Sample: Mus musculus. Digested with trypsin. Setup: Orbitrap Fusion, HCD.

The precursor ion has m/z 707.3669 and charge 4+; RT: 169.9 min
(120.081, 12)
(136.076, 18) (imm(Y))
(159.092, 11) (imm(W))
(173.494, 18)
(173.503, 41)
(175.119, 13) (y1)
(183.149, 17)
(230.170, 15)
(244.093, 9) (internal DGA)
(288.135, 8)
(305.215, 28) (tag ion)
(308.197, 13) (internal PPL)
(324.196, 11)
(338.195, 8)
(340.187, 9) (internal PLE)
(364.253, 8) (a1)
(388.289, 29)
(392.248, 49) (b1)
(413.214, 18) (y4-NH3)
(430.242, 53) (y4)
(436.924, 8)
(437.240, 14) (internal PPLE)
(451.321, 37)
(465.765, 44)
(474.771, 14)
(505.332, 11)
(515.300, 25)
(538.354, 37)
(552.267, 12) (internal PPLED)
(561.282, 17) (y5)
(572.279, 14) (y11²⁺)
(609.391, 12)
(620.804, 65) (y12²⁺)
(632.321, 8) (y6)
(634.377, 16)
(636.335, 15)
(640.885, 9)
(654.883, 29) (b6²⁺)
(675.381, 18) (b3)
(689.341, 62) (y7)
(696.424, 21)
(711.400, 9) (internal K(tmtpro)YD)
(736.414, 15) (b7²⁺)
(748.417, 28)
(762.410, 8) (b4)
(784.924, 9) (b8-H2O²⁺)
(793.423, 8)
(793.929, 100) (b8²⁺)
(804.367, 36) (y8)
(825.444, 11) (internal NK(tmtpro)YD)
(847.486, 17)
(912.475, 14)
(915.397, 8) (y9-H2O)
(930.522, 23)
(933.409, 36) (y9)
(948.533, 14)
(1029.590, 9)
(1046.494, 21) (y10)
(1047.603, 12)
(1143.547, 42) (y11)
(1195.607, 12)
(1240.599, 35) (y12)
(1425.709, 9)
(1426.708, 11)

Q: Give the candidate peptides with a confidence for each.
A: (tmtpro)-SPWSNK(tmtpro)YDPPLEDGAMPSAR
Estimated probability: 99%
Also possible: nothing close

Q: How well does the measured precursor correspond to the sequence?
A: Since the calculated m/z is 707.3649, the error works out to +2.9 ppm.

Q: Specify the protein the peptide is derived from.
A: F-actin-capping protein subunit beta (Capzb, P47757), residues 73 to 92.